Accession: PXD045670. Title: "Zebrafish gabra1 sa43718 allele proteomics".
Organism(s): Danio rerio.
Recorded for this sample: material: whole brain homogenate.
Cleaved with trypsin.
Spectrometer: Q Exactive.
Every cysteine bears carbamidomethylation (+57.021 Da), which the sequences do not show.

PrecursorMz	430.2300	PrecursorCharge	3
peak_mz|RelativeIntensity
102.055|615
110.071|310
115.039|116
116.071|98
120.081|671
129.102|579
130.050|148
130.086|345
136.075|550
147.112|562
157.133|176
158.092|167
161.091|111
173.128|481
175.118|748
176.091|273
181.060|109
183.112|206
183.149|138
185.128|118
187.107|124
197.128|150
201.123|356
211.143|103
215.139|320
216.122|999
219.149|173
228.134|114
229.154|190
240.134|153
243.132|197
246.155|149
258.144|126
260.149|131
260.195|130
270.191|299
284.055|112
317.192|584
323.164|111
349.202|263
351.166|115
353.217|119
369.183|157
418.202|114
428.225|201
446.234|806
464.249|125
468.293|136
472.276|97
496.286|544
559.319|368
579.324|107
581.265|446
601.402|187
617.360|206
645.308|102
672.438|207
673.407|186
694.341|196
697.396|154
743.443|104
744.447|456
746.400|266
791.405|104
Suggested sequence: EKLETELEAAR
Est. probability: 0.99
Mods: none; Precursor error: +0.9 ppm; Matched intensity: 25%; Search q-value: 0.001; Protein: Non-POU domain-containing octamer-binding protein isoform X1 (nono, A0AC58JHG1); Position in protein: 292-302
Matched peaks: 175.118 y1+ | 246.155 y2+ | 317.192 y3+ | 446.234 y4+ | 559.319 y5+ | 258.144 b2+ | 158.092 y1-NH3+ | 428.225 y4-H2O+ | 240.134 b2-H2O+ | 353.217 b3-H2O+ | 102.055 a1+ | 472.276 int KLET